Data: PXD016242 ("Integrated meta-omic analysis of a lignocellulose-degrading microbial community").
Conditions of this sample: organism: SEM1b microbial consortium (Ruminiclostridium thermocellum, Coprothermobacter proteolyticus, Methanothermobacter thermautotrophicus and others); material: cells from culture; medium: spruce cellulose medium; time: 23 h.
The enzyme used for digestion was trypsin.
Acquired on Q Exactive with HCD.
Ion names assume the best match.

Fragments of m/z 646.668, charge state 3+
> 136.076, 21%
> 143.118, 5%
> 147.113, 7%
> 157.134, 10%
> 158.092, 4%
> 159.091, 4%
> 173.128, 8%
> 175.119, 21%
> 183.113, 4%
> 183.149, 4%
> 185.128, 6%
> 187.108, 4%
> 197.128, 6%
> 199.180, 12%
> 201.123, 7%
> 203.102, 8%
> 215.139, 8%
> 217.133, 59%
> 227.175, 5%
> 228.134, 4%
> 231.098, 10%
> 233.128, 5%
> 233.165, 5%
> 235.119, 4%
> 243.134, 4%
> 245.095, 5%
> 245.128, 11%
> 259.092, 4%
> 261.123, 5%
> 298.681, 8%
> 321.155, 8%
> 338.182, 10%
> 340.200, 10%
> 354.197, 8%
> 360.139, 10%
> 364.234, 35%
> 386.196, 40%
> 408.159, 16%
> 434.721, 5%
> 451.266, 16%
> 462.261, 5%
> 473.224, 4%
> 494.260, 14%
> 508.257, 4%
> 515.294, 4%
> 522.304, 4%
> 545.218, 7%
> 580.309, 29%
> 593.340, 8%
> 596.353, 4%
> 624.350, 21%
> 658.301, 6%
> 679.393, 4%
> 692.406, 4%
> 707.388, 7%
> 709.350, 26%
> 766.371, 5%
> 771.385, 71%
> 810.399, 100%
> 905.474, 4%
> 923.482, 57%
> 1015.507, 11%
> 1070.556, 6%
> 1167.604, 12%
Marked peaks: Y immonium = 136.076; y1-NH3 = 158.092; y1 = 175.119; internal IT-H2O = 197.128; a2 = 199.180; internal TE-CO = 203.102; internal IT = 215.139; internal PF-CO = 217.133; b2 = 227.175; internal TE = 231.098; internal PY-CO = 233.128; internal HP = 235.119; internal EI = 243.134; internal M(+15.99)P = 245.095; internal PF = 245.128; internal EE = 259.092; internal PY = 261.123; y2-NH3 = 321.155; y2 = 338.182; internal TEE = 360.139; b3 = 364.234; b6^2 = 386.196; internal PYM(+15.99) = 408.159; b7^2 = 434.721; y3 = 451.266; internal ITEE = 473.224; b8^2 = 508.257; internal HPYM(+15.99) = 545.218; y4 = 580.309; a5 = 596.353; b5 = 624.350; b6-CH4SO = 707.388; y5 = 709.350; b6 = 771.385; y6 = 810.399; y7-H2O = 905.474; y7 = 923.482; b8 = 1015.507; y8 = 1070.556; y9 = 1167.604
Candidate sequences:
  LLHPYM(+15.99)PFITEEIYR (confidence 0.99)
Chemical formula: C92H136N20O24S; Bond coverage: 12 of 14; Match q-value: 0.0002; Stretches of unproven order: P4-Y5